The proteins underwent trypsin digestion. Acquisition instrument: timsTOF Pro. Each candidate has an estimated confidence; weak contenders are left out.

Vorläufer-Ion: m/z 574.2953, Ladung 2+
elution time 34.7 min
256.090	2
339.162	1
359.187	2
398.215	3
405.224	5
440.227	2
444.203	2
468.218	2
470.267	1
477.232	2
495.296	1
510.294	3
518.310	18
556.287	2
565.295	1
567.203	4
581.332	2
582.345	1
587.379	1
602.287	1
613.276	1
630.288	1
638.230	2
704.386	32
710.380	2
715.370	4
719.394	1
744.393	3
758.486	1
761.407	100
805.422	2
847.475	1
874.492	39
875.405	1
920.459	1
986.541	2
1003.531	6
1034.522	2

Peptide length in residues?
10 residues in total.

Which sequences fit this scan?
GSELGWLMVR - 99%

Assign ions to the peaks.
y3 at 405.224 | y4 at 518.310 | y5 at 704.386 | y6 at 761.407 | y7 at 874.492 | y8 at 1003.531 | b5 at 444.203 | b6 at 630.288 | b3-H2O at 256.090 | a6 at 602.287 | prec-H2O^2 at 565.295

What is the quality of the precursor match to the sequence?
Theory gives m/z 574.3001; the error is then -8.3 ppm.